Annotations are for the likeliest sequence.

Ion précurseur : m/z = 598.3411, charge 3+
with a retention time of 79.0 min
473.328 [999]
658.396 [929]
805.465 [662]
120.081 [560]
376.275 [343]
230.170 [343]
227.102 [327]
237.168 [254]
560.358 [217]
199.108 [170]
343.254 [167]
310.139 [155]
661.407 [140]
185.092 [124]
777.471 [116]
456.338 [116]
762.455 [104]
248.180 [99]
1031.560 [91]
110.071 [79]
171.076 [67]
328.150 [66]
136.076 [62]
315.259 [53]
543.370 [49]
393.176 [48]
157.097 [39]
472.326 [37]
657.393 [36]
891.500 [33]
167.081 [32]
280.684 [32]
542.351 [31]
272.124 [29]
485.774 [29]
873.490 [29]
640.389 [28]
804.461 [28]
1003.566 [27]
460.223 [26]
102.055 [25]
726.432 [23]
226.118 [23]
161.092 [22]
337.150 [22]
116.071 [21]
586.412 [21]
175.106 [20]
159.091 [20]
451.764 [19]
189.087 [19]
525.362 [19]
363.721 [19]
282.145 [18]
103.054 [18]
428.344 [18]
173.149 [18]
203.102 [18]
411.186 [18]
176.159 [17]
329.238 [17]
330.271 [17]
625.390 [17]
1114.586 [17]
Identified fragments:
Imm-E	102.055
Imm-F	120.081
int(SP-CO)	157.097
int(TS-CO)	161.092
int(SP-H2O)	167.081
int(TS-H2O)	171.076
int(TT-CO)	175.106
int(SP)	185.092
int(TS)	189.087
int(PE-CO)	199.108
int(TT)	203.102
int(PE)	227.102
whole tag	230.170
y2 2+	237.168
y3 2+	280.684
int(PET-H2O)	310.139
a1	315.259
int(PET)	328.150
b1	343.254
y1	376.275
a2	428.344
b2	456.338
y2	473.328
y7-H2O 2+	485.774
b3-H2O	525.362
y3-H2O	542.351
b3	543.370
y3	560.358
b4-H2O	640.389
b4	658.396
y4	661.407
y5	762.455
a5	777.471
b5	805.465
y6-H2O	873.490
y6	891.500
a7	1003.566
b7	1031.560
Possible sequences:
- [TMT6plex]-LISDFPETTSPK[TMT6plex] - 0.99
Modified residues: a TMT 6/10/11-plex tag on the N-terminus and a TMT 6/10/11-plex tag on K12 | Elemental formula: C76[13C]8H135N15[15N]2O25 | Calculated mass: 1792.0024 Da

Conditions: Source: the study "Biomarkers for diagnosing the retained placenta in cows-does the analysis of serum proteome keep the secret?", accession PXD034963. Origin (species): Bos taurus. Sample details: material: serum; time: 12-24 h after calving; mixed groups: retained placenta and physiologic puerperium samples plus pooled internal standard. The enzyme used for digestion was trypsin. Data were collected on Q Exactive.